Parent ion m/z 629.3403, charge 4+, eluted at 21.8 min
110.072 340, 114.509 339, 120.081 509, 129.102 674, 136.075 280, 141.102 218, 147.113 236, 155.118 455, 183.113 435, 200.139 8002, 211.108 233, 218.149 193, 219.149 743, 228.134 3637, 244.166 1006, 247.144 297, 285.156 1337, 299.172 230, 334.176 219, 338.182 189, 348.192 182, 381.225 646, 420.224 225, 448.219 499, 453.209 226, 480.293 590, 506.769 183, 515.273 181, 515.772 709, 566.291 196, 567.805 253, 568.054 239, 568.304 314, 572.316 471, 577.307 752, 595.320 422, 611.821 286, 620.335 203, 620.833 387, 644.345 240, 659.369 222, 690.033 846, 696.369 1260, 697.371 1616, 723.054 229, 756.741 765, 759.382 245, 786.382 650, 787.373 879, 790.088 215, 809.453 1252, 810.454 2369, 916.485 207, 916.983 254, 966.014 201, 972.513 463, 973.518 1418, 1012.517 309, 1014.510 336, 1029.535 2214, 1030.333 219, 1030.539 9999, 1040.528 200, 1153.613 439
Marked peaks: 147.113 [y1 +K], 218.149 [y2 +A], 659.369 [y7], 916.485 [y18++], 966.014 [y19++ +V], 644.345 [y19+++], 690.033 [y20+++ +H], 723.054 [y21+++ +V], 756.741 [y22+++ +T], 567.805 [y22++++], 247.144 [b2 +FV], 348.192 [b3 +T], 790.088 [b23+++], 129.102 [y1-H2O], 200.139 [y2-H2O], 219.149 [a2], 110.072 [immonium H], 120.081 [immonium F], 568.054 [y22++++ M+1], 568.304 [y22++++ M+2], 916.983 [y18++ M+1]
Leading candidate: FVTVHVTGGRTEDEAKKAAEAVAK
Certainty: 0.90
PTMs: none
Chemical formula: C109H180N32O36
Monoisotopic mass: 2513.3238 Da
Error: +3.3 ppm
Intensity explained: 28%
Bonds covered: 8 of 23
Organism: Akkermansia muciniphila
Residues the ladder does not order: F1-V2, T7-K17, A18-V22

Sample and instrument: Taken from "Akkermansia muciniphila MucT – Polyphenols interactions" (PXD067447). Material from Akkermansia muciniphila ATCC BAA-835 was analysed. Sample details: strain: MucT (ATCC BAA-835); material: cells; medium: basal medium; treatment: vehicle control; time: 21 h. Cleavage enzyme: trypsin. Data were collected with HCD fragmentation on Orbitrap Exploris 480.